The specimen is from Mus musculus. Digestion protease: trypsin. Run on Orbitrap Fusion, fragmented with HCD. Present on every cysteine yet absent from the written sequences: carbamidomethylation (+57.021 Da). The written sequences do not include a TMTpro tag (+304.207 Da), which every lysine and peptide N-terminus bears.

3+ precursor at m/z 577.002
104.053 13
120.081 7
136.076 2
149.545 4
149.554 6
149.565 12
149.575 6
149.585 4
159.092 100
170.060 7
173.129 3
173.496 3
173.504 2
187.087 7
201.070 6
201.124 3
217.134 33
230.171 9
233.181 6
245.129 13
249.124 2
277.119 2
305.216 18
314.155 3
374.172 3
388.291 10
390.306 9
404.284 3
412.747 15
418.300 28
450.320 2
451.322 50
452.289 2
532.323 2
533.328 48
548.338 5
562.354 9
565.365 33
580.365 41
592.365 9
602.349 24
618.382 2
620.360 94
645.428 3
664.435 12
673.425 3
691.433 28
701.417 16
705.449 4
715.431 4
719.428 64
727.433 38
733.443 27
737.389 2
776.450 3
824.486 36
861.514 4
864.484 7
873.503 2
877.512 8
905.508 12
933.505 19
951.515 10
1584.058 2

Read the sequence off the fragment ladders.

Since the precursor at m/z 577.002 has charge 3+, its neutral mass is 1727.984 Da.

Reading the y ions from the C-terminus, with water plus a proton (19.018) as the start:
y1 451.322: +432.304 = K(+304.21)
y2 580.365: +129.043 = E
y3 727.433: +147.068 = F
y4 824.486: +97.053 = P
Gap between the last y ion and the whole peptide (MH+): 904.51 = a gap (residues unknown)

b ions: N-terminus first, starting mass one proton (1.007):
b1 418.300: +417.293 = L/I with the terminal +304.21
b2 533.328: +115.028 = D
b3 620.360: +87.032 = S
b4 719.428: +99.068 = V
b5 905.508: +186.080 = W

IDSVWPFEK is the matched peptide, and its calculated mass is 1727.974 Da. The steps do not tell L from I, so the letters chosen there are not shown by the ladders.

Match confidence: high
Annotated peaks: 120.081 -> imm. F; 159.092 -> imm. W; 217.134 -> internal PF-CO; 245.129 -> internal PF; 249.124 -> internal FE-CO; 277.119 -> internal FE; 305.216 -> whole tag; 374.172 -> internal PFE; 390.306 -> a(1); 412.747 -> y(4)^2; 418.300 -> b(1); 451.322 -> y(1); 533.328 -> b(2); 562.354 -> y(2)-H2O; 580.365 -> y(2); 592.365 -> a(3); 602.349 -> b(3)-H2O; 620.360 -> b(3); 691.433 -> a(4); 701.417 -> b(4)-H2O; 719.428 -> b(4); 727.433 -> y(3); 824.486 -> y(4); 877.512 -> a(5); 905.508 -> b(5)